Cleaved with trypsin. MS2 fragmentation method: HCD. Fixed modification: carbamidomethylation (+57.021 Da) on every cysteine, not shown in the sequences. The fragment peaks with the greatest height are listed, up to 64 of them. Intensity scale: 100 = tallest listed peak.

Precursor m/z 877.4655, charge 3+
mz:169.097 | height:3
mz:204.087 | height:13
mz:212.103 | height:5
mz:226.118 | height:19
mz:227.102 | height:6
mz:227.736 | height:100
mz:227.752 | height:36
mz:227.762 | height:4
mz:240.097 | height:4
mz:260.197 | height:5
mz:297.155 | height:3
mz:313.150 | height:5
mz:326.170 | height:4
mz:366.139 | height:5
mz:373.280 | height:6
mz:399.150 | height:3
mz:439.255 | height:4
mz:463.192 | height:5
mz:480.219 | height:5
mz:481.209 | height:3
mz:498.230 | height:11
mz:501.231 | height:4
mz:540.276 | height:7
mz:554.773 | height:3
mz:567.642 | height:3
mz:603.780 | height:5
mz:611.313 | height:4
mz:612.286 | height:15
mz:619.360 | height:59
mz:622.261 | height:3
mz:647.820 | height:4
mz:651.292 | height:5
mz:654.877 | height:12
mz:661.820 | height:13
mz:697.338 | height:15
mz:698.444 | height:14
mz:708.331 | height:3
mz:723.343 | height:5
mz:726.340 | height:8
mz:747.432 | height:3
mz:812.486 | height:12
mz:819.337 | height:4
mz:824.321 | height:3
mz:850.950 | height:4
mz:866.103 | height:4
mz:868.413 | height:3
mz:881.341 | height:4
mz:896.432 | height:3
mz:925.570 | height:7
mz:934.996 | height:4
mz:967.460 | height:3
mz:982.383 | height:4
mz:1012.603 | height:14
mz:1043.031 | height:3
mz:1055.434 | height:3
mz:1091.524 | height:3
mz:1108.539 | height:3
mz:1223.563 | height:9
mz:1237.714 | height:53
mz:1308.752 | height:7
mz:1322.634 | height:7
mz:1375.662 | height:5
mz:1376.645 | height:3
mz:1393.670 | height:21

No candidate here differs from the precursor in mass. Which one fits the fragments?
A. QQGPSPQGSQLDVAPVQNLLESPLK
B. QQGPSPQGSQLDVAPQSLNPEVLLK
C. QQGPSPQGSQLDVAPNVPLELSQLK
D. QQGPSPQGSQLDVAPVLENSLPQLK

QQGPSPQGSQLDVAPQSLNPEVLLK, candidate B. Match counts for b and y ions: 11 for A, 16 for B, 11 for C and 11 for D.

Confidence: 99%
Annotated peaks: y11 2+ 619.360 | y11 1237.714 | b14 1393.670 | internal PQ 226.118 | y6 698.444 | y9 1012.603 | y7 812.486 | y12 2+ 654.877 | b5 498.230 | b12 1223.563 | b13 1322.634 | y12 1308.752 | internal PQSLN 540.276 | y8 925.570 | internal PE 227.102 | y3 373.280 | b7 723.343 | internal SPQ 313.150 | b5-H2O 480.219 | y2 260.197 | internal NP 212.103 | b14-H2O 1375.662 | b2-NH3 240.097 | internal PEV 326.170 | internal PQGSQL 611.313 | internal PEVL 439.255 | b14-NH3 1376.645 | internal AP 169.097 | internal APQ 297.155 | b5-NH3 481.209 | b11 1108.539